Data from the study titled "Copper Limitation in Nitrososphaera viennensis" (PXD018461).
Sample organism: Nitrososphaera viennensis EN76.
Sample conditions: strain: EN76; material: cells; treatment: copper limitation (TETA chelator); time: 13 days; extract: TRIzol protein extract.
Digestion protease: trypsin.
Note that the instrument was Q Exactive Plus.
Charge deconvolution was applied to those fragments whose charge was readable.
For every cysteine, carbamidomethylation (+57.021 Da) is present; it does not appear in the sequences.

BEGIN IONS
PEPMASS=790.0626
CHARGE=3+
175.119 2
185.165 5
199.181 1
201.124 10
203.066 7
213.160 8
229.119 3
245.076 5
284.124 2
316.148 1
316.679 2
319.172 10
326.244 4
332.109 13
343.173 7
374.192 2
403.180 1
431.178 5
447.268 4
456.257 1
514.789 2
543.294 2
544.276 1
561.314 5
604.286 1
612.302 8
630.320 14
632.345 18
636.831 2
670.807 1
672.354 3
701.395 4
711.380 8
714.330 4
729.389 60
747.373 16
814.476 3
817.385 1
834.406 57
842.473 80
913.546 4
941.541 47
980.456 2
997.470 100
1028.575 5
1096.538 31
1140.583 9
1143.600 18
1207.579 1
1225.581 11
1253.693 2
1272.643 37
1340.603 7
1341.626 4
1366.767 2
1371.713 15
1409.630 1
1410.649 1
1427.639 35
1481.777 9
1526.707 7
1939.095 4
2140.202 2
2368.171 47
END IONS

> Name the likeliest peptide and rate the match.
{"RADISSVLVSDEVYSDANKGSR": "99%"}

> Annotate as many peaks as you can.
- y_1, 175.119
- y_3, 319.172
- y_4, 447.268
- y_5, 561.314
- y_6, 632.345
- y_6++, 316.679
- y_7, 747.373
- y_7++, 374.192
- y_8, 834.406
- y_9, 997.470
- y_10, 1096.538
- y_11, 1225.581
- y_12, 1340.603
- y_12++, 670.807
- y_13, 1427.639
- y_13++, 714.330
- y_14, 1526.707
- b_3, 343.173
- b_4, 456.257
- b_5, 543.294
- b_6, 630.320
- b_7, 729.389
- b_8, 842.473
- b_9, 941.541
- b_10, 1028.575
- b_10++, 514.789
- b_11, 1143.600
- b_12, 1272.643
- b_12++, 636.831
- b_13, 1371.713
- y_8-NH3, 817.385
- y_11-H2O, 1207.579
- y_11-H2O++, 604.286
- y_13-H2O, 1409.630
- b_7-H2O, 711.380
- a_7, 701.395
- a_8, 814.476
- a_9, 913.546
- p, 2368.171
- VL-CO internal, 185.165
- IS internal, 201.124
- SD internal, 203.066
- VL internal, 213.160
- DI internal, 229.119
- DE internal, 245.076
- DIS internal, 316.148
- SDE internal, 332.109
- DISS internal, 403.180
- VSDE internal, 431.178

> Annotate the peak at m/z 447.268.
The annotation at m/z 447.268 is y_4, which stands for the last 4 residues (KGSR), charge 1+.